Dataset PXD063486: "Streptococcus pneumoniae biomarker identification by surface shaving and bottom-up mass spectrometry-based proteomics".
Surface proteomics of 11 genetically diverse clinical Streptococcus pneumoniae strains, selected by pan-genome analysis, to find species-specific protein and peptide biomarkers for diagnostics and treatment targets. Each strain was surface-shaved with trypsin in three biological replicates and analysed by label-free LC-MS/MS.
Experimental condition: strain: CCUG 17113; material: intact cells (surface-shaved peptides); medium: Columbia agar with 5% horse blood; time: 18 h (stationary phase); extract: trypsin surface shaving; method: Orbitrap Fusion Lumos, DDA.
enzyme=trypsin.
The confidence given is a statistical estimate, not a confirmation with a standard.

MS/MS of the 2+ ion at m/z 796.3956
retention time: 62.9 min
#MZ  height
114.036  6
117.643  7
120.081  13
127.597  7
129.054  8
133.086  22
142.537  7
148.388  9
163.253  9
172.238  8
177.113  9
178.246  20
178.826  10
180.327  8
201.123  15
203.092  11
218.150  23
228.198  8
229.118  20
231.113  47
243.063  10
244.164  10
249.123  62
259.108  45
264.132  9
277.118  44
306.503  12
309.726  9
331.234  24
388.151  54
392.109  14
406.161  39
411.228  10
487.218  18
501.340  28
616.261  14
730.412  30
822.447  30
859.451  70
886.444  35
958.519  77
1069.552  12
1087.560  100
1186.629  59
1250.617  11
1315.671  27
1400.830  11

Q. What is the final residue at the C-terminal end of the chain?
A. It is lysine (K).

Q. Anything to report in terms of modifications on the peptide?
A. No, none.

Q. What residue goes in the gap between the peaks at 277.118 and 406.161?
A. The gap amounts to 129.043; the matching residue is glutamate (E) at residue mass 129.043.

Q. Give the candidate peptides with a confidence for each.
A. EFEVEVENDGIIAK [0.99]

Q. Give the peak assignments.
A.
1087.560	y(10)
958.519	y(9)
859.451	y(8)
249.123	a(2)
1186.629	y(11)
388.151	b(3)-H2O
259.108	b(2)-H2O
277.118	b(2)
406.161	b(3)
730.412	y(7)
501.340	y(5)
1315.671	y(12)
331.234	y(3)
218.150	y(2)
229.118	internal EV
487.218	b(4)-H2O
201.123	y(2)-NH3
616.261	b(5)-H2O
120.081	imm F
1069.552	y(10)-H2O

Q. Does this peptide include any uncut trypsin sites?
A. No missed sites.